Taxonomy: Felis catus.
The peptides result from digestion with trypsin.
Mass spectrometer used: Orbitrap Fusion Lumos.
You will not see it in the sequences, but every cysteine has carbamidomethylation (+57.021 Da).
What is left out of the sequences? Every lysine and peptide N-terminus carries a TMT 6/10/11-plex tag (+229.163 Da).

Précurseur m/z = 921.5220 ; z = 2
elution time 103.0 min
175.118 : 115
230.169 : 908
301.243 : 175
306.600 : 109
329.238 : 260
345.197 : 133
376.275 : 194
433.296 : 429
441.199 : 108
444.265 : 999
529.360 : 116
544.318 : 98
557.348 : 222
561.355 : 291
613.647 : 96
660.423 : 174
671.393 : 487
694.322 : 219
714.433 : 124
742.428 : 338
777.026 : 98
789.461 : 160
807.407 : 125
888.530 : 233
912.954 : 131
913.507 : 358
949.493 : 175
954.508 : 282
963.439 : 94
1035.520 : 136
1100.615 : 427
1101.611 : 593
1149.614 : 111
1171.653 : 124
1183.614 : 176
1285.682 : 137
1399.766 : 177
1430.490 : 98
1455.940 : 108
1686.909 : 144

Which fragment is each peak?
230.17 -> whole tag; 301.24 -> a1; 329.24 -> b1; 376.28 -> y1; 433.30 -> y2; 441.20 -> int. PDVE; 444.27 -> b2; 557.35 -> b3; 561.36 -> y3; 660.42 -> y4; 671.39 -> b4; 714.43 -> a5; 742.43 -> b5; 789.46 -> y5; 888.53 -> y6; 954.51 -> b7; 1100.62 -> y8; 1171.65 -> y9; 1285.68 -> y10

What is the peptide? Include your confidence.
VDINAPDVEVQGK (99%)